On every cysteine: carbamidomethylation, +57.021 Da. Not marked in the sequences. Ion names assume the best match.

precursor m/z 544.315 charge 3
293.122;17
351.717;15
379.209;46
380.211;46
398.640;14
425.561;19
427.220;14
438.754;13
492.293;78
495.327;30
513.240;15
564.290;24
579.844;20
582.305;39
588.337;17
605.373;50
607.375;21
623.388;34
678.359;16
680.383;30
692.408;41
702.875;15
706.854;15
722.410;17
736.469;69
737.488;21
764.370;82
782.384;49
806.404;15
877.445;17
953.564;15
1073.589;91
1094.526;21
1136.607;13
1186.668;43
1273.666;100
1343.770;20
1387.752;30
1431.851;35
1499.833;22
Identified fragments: int. LQH (379.209) | int. ILQH (492.293) | y4 (495.327) | int. PHFLS (582.305) | y5 (623.388) | y6 (736.469) | b7-H2O (764.370) | b7 (782.384) | b10 (1136.607) | b11 (1273.666) | b13 (1499.833)
Ranked matches:
1) AEPHFLSILQHLLL (0.90)
Mods: none; Share of listed intensity explained: 44%; Bonds covered: 6 of 13; Source protein: Protein diaphanous homolog 1 (Diaph1, O08808); Species: Mus musculus; Observed mass: 1629.923 Da; Termini: one end was not made by the enzyme; Order not fixed by the main ion series: A1-S7

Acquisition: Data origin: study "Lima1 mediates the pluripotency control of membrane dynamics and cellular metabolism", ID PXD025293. Source species: Mus musculus. The study examines the role of Lima1 in mouse embryos and pluripotent stem cells, including its control by the naive pluripotency circuit and its function in membrane blebbing and mitochondrial energetics. This proteomics dataset identifies potential Lima1 interactors by proximity-dependent biotinylation followed by enrichment of biotinylated peptides. Sample details: treatment: proximity-dependent biotinylation of Lima1 interactors; extract: anti-biotin antibody enrichment of biotinylated peptides. Proteolytic enzyme: trypsin. Data were collected on timsTOF Pro. These are deconvoluted peaks, so an ion of higher charge, the precursor included, can appear at its 1+ m/z.